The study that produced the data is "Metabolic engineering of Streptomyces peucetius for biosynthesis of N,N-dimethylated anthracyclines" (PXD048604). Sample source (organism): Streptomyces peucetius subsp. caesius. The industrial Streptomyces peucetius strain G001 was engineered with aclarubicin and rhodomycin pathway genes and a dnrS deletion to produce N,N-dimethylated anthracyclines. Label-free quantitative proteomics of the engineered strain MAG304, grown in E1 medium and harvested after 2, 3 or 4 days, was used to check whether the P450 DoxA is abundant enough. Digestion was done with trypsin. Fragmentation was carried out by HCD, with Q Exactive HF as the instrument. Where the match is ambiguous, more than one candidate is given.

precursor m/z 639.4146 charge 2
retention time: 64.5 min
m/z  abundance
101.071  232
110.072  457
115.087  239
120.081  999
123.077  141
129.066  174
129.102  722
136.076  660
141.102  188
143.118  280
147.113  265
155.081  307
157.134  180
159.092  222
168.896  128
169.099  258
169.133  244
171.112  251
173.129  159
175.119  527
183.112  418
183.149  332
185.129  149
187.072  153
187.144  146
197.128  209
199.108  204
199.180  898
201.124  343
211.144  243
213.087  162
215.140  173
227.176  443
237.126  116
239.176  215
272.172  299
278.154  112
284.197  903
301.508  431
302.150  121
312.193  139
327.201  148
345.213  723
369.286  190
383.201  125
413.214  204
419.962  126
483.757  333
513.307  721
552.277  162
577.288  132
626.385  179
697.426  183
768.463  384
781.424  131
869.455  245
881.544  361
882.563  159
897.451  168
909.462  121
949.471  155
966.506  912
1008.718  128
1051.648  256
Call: LLGLLAALPAPTK
Confidence: confident
PTMs: none
Molecular formula: C61H108N14O15
Calculated monoisotopic mass: 1276.8119 Da
Precursor error: +2.2 ppm
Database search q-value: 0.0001
Observed mass: 1276.815 Da
Assignments: 129.10 -> y1-18, 147.11 -> y1, 199.18 -> a2, 227.18 -> b2, 284.20 -> b3, 327.20 -> y3-18, 345.21 -> y3, 513.31 -> y5, 626.39 -> y6, 697.43 -> y7, 768.46 -> y8, 881.54 -> y9, 1051.65 -> y11